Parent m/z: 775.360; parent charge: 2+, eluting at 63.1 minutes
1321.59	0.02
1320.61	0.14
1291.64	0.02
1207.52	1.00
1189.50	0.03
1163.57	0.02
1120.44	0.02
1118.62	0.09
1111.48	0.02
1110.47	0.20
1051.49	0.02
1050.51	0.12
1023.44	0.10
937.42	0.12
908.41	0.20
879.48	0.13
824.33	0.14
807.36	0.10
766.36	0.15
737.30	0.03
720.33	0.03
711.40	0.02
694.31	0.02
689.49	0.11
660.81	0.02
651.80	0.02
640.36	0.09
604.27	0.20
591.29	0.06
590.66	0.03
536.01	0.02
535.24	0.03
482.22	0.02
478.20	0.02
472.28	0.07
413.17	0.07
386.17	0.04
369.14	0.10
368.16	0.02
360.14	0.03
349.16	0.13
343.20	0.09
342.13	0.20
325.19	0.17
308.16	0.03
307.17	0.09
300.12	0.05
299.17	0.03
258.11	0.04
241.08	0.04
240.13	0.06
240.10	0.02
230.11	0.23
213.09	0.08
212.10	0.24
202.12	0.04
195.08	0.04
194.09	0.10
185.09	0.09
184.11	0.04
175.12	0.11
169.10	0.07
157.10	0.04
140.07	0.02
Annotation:
- y1, 175.12
- y2, 349.16
- y3, 478.20
- y4, 591.29
- y5, 720.33
- y6, 807.36
- y7, 908.41
- y8, 1023.44
- y9, 1110.47
- y10, 1207.52
- y10^2+, 604.27
- y11, 1320.61
- y11^2+, 660.81
- b2, 230.11
- b3, 343.20
- y11-H2O^2+, 651.80
- b2-H2O, 212.10
- b2-NH3, 213.09
- b3-H2O, 325.19
- a2, 202.12
- prec-H2O^2+, 766.36
- int. PS-CO, 157.10
- int. PS, 185.09
- int. PSD, 300.12
Best match: QTLPSDTSELEC(pam)R - 90%
Modified residues: propionamide on C12; Theoretical neutral mass: 1548.7090 Da; Measured neutral mass: 1548.705 Da; Order taken from the database: Q1-T2

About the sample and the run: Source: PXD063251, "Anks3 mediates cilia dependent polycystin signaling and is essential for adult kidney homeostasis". The biological source of the sample is Mus musculus. Sample details: strain: Pkd1 flox/flox; Pax8rtTA; TetOCre; material: primary kidney cell culture; extract: anti-Anks3 immunoprecipitate, 75 kDa gel band. Protease used: trypsin. Source instrument: Q Exactive Plus.